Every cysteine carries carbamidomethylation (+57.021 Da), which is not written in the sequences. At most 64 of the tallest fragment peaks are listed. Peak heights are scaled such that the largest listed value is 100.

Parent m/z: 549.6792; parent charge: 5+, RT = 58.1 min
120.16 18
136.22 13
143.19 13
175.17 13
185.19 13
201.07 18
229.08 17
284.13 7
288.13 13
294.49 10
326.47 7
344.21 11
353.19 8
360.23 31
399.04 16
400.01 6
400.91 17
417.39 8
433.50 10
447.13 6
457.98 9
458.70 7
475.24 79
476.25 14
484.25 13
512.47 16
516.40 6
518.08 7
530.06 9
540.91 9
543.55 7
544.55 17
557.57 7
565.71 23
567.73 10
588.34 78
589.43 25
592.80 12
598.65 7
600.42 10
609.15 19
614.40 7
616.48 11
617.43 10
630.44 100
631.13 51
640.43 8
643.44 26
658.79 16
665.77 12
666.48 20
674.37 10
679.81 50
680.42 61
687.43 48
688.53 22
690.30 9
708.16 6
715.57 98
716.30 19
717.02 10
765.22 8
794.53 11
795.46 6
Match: YDSVHGRFPAEVAVEGDDIVIN(+0.98)GKR
Certainty: firm
Modifications: deamidation on N22
Intensity explained: 50%
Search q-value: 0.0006
Order not shown by the fragments: Y1-E11, V14-D18, G23-K24
Fragment matches:
175.17 → y1
360.23 → y3
475.24 → y4
588.34 → y5
687.43 → y6
344.21 → y6++
400.91 → y7++
658.79 → y12++
630.44 → b11++
679.81 → b12++
715.57 → b13++
447.13 → b4-H2O
120.16 → Imm-F
476.25 → y4 isotope
589.43 → y5 isotope
688.53 → y6 isotope

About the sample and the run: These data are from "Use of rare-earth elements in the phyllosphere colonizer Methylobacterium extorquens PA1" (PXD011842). The sample under study is from Methylorubrum extorquens PA1. Recorded for this sample: strain: PA1; material: bacterial cells. Enzyme: trypsin. The instrument was Orbitrap Fusion, and the fragmentation method was HCD. Fragment m/z values are accurate only to about 0.5.